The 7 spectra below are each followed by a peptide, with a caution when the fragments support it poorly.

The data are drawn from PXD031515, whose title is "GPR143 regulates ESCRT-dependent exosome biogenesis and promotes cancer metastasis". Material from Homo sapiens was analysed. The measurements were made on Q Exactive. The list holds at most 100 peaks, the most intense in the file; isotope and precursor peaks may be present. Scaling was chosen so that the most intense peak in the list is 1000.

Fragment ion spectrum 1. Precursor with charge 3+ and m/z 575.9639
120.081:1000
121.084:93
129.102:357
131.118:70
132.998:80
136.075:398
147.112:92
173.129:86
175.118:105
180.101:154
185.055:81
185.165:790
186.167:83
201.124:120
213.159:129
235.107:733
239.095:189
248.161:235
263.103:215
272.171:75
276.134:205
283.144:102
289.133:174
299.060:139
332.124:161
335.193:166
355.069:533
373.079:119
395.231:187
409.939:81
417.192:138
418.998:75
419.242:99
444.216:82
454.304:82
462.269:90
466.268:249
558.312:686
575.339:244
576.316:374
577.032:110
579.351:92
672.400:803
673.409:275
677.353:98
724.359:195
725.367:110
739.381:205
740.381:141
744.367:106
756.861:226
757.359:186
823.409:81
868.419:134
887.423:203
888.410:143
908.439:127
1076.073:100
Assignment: no confident match

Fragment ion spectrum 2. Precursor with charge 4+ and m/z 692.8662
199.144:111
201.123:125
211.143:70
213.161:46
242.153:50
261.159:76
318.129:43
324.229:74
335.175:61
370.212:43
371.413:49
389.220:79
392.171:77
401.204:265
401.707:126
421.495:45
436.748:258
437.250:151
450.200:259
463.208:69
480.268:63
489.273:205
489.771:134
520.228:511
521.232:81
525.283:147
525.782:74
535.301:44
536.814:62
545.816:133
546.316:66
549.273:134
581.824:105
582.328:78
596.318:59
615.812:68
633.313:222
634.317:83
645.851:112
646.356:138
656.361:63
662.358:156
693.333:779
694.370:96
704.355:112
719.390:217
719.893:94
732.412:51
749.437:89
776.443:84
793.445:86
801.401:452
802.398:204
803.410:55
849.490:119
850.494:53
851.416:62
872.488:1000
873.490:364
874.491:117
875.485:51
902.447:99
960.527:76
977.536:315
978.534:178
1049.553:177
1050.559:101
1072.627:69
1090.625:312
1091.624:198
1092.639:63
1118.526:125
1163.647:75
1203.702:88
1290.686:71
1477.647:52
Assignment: VVVC(cam)HVVGQAIQFLVSETPALGAGC(cam)R as its M+1 isotope
Confidence: 99%
Mods: carbamidomethylation on C4 and carbamidomethylation on C25
Monoisotopic mass: 2766.4309 Da
Matched intensity: 40%
Bonds covered: 14 of 25
Protein match: C2 domain-containing protein 2 (C2CD2, Q9Y426)
Matched peaks: 392.171 [y3], 463.208 [y4], 520.228 [y5], 633.313 [y6], 704.355 [y7], 801.401 [y8], 401.204 [y8++], 902.447 [y9], 1118.526 [y11], 199.144 [b2], 793.445 [b7], 1049.553 [b10], 525.283 [b10++], 581.824 [b11++], 1290.686 [b12], 645.851 [b12++], 719.390 [b13++], 213.161 [int(LV)], 242.153 [int(IQ)], 261.159 [int(FL)], 318.129 [int(SET)], 370.212 [int(GQAI)], 389.220 [int(IQF)], 401.707 [y8++ isotope], 521.232 [y5 isotope], 525.782 [b10++ isotope], 582.328 [b11++ isotope], 634.317 [y6 isotope], 646.356 [b12++ isotope], 719.893 [b13++ isotope], 802.398 [y8 isotope], 803.410 [y8 2nd isotope], 1050.559 [b10 isotope]

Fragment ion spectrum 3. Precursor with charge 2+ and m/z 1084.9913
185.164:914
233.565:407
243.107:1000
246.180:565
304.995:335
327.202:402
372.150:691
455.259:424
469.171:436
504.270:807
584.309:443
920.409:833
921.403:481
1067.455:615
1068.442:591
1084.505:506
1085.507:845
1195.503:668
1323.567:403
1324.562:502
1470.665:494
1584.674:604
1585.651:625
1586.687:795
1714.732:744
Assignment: VINQENFQQM(ox)C(cam)QQEEVK as its M+1 isotope
Confidence: 98%
Mods: oxidation on M10 and carbamidomethylation on C11
Monoisotopic mass: 2166.9674 Da
Matched intensity: 66%
Bonds covered: 9 of 16
Protein match: Exportin-4 (XPO4, Q9C0E2)
Matched peaks: 246.180 [y2], 504.270 [y4], 920.409 [y7], 1067.455 [y8], 1195.503 [y9], 1323.567 [y10], 1584.674 [y12], 327.202 [b3], 455.259 [b4], 584.309 [b5], 185.164 [a2], 243.107 [int(NQ)], 372.150 [int(NQE)], 921.403 [y7 isotope], 1068.442 [y8 isotope], 1324.562 [y10 isotope]

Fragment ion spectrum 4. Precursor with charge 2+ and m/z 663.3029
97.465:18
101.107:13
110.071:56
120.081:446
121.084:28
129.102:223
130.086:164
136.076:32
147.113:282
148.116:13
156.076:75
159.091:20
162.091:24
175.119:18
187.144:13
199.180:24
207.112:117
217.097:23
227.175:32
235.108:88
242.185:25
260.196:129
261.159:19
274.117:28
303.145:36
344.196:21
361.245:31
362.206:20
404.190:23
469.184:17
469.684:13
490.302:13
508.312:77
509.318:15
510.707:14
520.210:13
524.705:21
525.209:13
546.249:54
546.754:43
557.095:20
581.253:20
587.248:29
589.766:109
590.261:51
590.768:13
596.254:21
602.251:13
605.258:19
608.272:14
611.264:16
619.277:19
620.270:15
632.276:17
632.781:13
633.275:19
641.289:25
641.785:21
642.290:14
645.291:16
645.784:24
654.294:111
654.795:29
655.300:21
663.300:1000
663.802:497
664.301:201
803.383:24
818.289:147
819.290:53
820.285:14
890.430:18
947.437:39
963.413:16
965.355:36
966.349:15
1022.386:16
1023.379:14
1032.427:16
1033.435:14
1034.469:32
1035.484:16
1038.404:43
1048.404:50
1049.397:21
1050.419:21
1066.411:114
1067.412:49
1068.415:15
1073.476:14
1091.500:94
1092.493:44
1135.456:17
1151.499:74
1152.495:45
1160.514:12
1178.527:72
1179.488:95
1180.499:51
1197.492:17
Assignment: unidentified

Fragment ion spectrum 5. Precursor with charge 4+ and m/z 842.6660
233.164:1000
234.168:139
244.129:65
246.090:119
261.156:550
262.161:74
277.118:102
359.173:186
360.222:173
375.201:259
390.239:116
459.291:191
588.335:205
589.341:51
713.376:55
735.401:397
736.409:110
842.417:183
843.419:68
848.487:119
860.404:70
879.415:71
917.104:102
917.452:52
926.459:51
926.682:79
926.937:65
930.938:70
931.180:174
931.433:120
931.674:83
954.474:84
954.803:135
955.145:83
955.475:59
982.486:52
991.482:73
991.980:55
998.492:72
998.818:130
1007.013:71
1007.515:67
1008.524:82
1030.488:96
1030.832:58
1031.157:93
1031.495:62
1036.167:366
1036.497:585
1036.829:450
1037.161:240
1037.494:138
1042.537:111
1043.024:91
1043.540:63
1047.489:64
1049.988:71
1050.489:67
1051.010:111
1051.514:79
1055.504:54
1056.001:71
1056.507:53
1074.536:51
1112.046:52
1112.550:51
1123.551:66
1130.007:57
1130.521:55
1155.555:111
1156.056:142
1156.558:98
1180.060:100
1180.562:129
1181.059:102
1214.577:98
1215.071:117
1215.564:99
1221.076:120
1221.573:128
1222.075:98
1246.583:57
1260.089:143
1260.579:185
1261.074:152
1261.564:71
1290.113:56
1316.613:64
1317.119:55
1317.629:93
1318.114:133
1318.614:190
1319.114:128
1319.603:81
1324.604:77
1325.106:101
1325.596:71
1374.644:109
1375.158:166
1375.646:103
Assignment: FINMLLGHMSIEVLREEAC(cam)DC(cam)LFEVVNK as its M+1 isotope
Confidence: 99%
Mods: carbamidomethylation on C19 and carbamidomethylation on C21
Monoisotopic mass: 3365.6280 Da
Matched intensity: 76%
Bonds covered: 19 of 27
Protein match: Exportin-T (XPOT, O43592)
Matched peaks: 360.222 [y3], 459.291 [y4], 588.335 [y5], 735.401 [y6], 848.487 [y7], 1008.524 [y8], 1123.551 [y9], 1055.504 [y17++], 1112.046 [y18++], 1155.555 [y19++], 1221.076 [y20++], 1318.114 [y22++], 1374.644 [y23++], 954.474 [y24+++], 261.156 [b2], 375.201 [b3], 1007.013 [b17++], 1042.537 [b18++], 1180.060 [b20++], 1260.089 [b21++], 1316.613 [b22++], 1036.167 [b26+++], 244.129 [y2-NH3], 991.482 [y8-NH3], 998.492 [b17-NH3++], 233.164 [a2], 842.417 [prec++++], 246.090 [int(NM)], 277.118 [int(FE)], 359.173 [int(INM)], 234.168 [a2 isotope], 262.161 [b2 isotope], 589.341 [y5 isotope], 736.409 [y6 isotope], 954.803 [y24+++ isotope], 955.145 [y24+++ 2nd isotope], 955.475 [y24+++ 3rd isotope], 1007.515 [b17++ isotope], 1036.497 [b26+++ isotope], 1036.829 [b26+++ 2nd isotope], 1037.161 [b26+++ 3rd isotope], 1043.024 [b18++ isotope], 1043.540 [b18++ 2nd isotope], 1056.001 [y17++ isotope], 1056.507 [y17++ 2nd isotope], 1112.550 [y18++ isotope], 1156.056 [y19++ isotope], 1156.558 [y19++ 2nd isotope], 1180.562 [b20++ isotope], 1181.059 [b20++ 2nd isotope], 1221.573 [y20++ isotope], 1222.075 [y20++ 2nd isotope], 1260.579 [b21++ isotope], 1261.074 [b21++ 2nd isotope], 1261.564 [b21++ 3rd isotope], 1317.119 [b22++ isotope], 1317.629 [b22++ 2nd isotope], 1318.614 [y22++ isotope], 1319.114 [y22++ 2nd isotope], 1319.603 [y22++ 3rd isotope], 1375.158 [y23++ isotope], 1375.646 [y23++ 2nd isotope]

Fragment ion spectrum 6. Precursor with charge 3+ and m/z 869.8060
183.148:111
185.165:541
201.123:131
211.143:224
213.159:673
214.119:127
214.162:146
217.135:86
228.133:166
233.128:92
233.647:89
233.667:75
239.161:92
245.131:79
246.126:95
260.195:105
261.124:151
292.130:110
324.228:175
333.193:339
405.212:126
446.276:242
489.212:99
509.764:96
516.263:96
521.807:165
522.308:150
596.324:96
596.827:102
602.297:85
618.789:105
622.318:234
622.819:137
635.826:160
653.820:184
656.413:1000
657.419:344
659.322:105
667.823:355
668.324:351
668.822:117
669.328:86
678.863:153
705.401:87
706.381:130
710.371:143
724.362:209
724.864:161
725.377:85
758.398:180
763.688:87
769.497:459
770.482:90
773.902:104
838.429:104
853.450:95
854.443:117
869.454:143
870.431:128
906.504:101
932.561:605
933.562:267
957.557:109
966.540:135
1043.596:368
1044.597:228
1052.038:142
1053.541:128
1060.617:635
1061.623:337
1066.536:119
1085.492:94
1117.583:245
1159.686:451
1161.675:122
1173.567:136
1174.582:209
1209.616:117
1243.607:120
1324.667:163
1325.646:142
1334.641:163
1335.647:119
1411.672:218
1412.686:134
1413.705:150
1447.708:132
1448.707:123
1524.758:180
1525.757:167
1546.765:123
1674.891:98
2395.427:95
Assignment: VNM(ox)QIRPYVGC(cam)LVQYLPLLWK as its M+1 isotope
Confidence: 99%
Mods: oxidation on M3 and carbamidomethylation on C11
Monoisotopic mass: 2605.3913 Da
Matched intensity: 62%
Bonds covered: 14 of 20
Protein match: Importin-11 (IPO11, Q9UI26)
Matched peaks: 333.193 [y2], 446.276 [y3], 656.413 [y5], 769.497 [y6], 932.561 [y7], 1060.617 [y8], 1159.686 [y9], 214.119 [b2], 489.212 [b4], 602.297 [b5], 758.398 [b6], 509.764 [b8++], 1117.583 [b9], 1334.641 [b11], 667.823 [b11++], 1447.708 [b12], 724.362 [b12++], 773.902 [b13++], 1043.596 [y8-NH3], 838.429 [b7-NH3], 183.148 [int(LP-CO)], 185.165 [int(LV-CO)], 211.143 [int(LP)], 213.159 [int(LV)], 228.133 [int(VQ)], 233.128 [int(PY-CO)], 261.124 [int(PY)], 292.130 [int(QY)], 324.228 [int(LPL)], 405.212 [int(QYL)], 214.162 [int(LV) isotope], 657.419 [y5 isotope], 668.324 [b11++ isotope], 668.822 [b11++ 2nd isotope], 669.328 [b11++ 3rd isotope], 724.864 [b12++ isotope], 725.377 [b12++ 2nd isotope], 933.562 [y7 isotope], 1044.597 [y8-NH3 isotope], 1061.623 [y8 isotope], 1335.647 [b11 isotope], 1448.707 [b12 isotope]

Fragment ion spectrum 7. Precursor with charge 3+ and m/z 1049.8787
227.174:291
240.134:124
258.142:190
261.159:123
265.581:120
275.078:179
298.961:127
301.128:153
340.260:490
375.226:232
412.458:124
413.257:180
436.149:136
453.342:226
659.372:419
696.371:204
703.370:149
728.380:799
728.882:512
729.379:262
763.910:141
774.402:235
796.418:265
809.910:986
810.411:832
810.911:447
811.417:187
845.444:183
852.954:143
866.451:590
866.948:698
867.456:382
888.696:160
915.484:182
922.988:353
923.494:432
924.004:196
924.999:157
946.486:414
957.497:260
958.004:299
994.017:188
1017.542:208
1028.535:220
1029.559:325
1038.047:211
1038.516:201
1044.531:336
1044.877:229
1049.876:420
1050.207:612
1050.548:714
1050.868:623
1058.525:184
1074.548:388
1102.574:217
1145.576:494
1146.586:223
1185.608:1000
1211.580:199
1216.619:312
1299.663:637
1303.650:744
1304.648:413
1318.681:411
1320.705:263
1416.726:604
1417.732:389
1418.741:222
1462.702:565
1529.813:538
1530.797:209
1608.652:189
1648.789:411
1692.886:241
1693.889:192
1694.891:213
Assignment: not identified